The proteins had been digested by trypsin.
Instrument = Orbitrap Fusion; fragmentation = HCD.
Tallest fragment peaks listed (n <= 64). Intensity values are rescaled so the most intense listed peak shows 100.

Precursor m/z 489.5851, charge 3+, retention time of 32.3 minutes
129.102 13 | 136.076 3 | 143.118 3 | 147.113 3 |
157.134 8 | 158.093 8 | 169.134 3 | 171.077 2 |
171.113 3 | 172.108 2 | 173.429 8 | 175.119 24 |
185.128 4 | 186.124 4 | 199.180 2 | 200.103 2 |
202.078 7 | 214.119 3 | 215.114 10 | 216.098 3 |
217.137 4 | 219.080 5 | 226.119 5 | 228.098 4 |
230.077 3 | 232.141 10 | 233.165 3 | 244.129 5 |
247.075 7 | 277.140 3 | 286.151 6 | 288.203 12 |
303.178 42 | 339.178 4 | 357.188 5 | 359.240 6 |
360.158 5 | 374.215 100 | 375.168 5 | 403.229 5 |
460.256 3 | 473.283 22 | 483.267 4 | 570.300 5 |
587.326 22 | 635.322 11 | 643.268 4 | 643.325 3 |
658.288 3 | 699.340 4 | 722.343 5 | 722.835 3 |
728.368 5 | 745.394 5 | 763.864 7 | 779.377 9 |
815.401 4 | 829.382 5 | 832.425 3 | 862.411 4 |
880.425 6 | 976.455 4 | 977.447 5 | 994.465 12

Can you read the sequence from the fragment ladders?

The precursor has m/z 489.5851 and charge 3+, which gives a neutral mass of 1465.733 Da.

The y series is read from the C-terminus and starts from water plus a proton (19.018):
y1 175.119: +156.101 = R
y2 232.141: +57.022 = G
y3 303.178: +71.037 = A
y4 374.215: +71.037 = A
y5 473.283: +99.068 = V
y6 587.326: +114.043 = N
y8 745.394: +158.068 = a gap that may be A + S, or G + T (this step gives no order)
y9 832.425: +87.031 = S
Taking the last y ion from MH+ leaves 634.32 = a gap (residues unknown)

b ions in order from the N-terminus, measured from a proton (1.007):
b2 244.129: +243.122 = a gap that may be D + K, or R + S (this step gives no order)
b3 375.168: +131.039 = M
b5 635.322: +260.154 = a gap that may be F + L/I (this step gives no order)
b7 779.377: +144.055 = a gap that may be G + S (this step gives no order)
b8 880.425: +101.048 = T
b9 994.465: +114.040 = N

b 779.377 plus y 745.394 differs from the neutral mass plus two protons by 57.02 = G

Combined: [gap 243.122]M[gap 260.154]SGTNVAAGR. These steps give only the mass of each gap.

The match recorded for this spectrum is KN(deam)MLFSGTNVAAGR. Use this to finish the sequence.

243.122 Da is KN(deam), whose residues add up to 243.122.
260.154 Da is LF, whose residues add up to 260.152.
Whole peptide: calculated 1465.735 Da, measured 1465.733.

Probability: 99%
Ion assignments:
- 143.118: internal VA-CO
- 158.093: y1-NH3
- 171.113: internal VA
- 175.119: y1
- 186.124: internal NV-CO
- 200.103: internal AAG
- 214.119: internal NV
- 215.114: y2-NH3
- 216.098: internal TN
- 219.080: internal N(deam)M-CO
- 226.119: b2-H2O
- 232.141: y2
- 244.129: b2
- 247.075: internal N(deam)M
- 286.151: y3-NH3
- 303.178: y3
- 357.188: y4-NH3
- 360.158: internal N(deam)ML
- 374.215: y4
- 375.168: b3
- 473.283: y5
- 570.300: y6-NH3
- 587.326: y6
- 635.322: b5
- 728.368: y8-NH3
- 745.394: y8
- 779.377: b7
- 815.401: y9-NH3
- 832.425: y9
- 862.411: b8-H2O
- 880.425: b8
- 976.455: b9-H2O
- 977.447: b9-NH3
- 994.465: b9